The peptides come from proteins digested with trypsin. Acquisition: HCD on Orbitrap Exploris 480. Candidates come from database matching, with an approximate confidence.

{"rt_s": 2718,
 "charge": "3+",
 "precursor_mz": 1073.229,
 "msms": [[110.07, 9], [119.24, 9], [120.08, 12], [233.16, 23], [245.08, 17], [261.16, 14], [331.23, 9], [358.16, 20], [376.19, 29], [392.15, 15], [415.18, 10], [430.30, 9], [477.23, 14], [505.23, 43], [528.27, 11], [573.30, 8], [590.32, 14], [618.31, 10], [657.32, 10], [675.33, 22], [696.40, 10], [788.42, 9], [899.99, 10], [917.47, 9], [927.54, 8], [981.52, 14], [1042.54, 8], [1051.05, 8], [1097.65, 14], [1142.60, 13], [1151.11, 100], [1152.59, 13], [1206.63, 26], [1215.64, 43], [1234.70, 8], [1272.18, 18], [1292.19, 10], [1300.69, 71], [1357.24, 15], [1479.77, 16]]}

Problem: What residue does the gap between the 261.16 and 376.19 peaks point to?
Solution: The residue matching the gap of 115.03 is aspartate (D), residue mass 115.03.

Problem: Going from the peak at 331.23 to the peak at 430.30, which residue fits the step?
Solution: Peak-to-peak difference 99.07; matches valine (V), residue mass 99.07.

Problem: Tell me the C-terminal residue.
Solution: K = lysine.

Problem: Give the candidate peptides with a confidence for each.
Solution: LFDELGIEPEIYHLNEAHGLAAAFHVLAK
Confidence: 99%

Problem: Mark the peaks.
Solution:
imm H	110.07
imm F	120.08
a2	233.16
DE internal	245.08
b2	261.16
y3	331.23
DEL internal	358.16
b3	376.19
FDE internal	392.15
DELG internal	415.18
y4	430.30
a4	477.23
b4	505.23
a5	590.32
b5	618.31
b6-H2O	657.32
b6	675.33
b7	788.42
y17++	899.99
b8	917.47
y9	927.54
y18++	981.52
y11	1097.65
y21-NH3++	1142.60
y21++	1151.11
y22-H2O++	1206.63
y22++	1215.64
y12	1234.70
y23++	1272.18
y24++	1300.69
y25++	1357.24

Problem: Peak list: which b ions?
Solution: b2, b3, b4, b5, b6, b7 and b8.